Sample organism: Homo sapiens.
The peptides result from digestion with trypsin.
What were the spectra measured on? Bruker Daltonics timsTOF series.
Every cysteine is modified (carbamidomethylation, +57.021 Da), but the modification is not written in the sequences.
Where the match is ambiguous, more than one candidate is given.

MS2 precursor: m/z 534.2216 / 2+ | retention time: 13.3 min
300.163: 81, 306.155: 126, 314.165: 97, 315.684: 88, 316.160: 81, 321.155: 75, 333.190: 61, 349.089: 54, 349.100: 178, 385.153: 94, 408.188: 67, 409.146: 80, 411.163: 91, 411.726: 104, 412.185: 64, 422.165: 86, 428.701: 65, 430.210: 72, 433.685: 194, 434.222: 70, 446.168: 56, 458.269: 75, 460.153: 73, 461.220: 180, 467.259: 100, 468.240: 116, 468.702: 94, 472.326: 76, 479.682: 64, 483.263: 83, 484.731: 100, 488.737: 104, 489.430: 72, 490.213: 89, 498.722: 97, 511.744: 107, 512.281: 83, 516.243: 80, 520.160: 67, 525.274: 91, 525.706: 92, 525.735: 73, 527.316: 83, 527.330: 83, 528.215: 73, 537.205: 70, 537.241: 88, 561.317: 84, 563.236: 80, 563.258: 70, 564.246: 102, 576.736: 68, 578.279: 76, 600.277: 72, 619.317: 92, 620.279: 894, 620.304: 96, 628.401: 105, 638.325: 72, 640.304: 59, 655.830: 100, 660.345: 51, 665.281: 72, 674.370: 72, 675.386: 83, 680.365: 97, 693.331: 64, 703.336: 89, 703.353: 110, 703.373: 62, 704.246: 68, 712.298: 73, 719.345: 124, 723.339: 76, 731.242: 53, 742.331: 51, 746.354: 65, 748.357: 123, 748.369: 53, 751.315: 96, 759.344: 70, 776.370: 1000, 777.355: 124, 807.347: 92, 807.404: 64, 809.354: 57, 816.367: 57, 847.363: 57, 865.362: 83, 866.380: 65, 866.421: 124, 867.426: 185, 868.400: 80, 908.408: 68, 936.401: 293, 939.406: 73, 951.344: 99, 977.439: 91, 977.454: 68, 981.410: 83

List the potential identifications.
MCGVGEQMR - secure

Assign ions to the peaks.
y2+ 306.155, b3+ 349.100, y3+ 434.222, internal GEQM 446.168, y8++ 468.702, prec-NH3++ 525.706, y4+ 563.258, y5+ 620.279, y6+ 719.345, y7-NH3+ 759.344, y7+ 776.370, y8+ 936.401

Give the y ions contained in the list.
y2, y3, y4, y5, y6, y7 and y8.

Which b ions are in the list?
b3.

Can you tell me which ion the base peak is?
It is y7+ at m/z 776.370: the last 7 residues (GVGEQMR), charge 1+.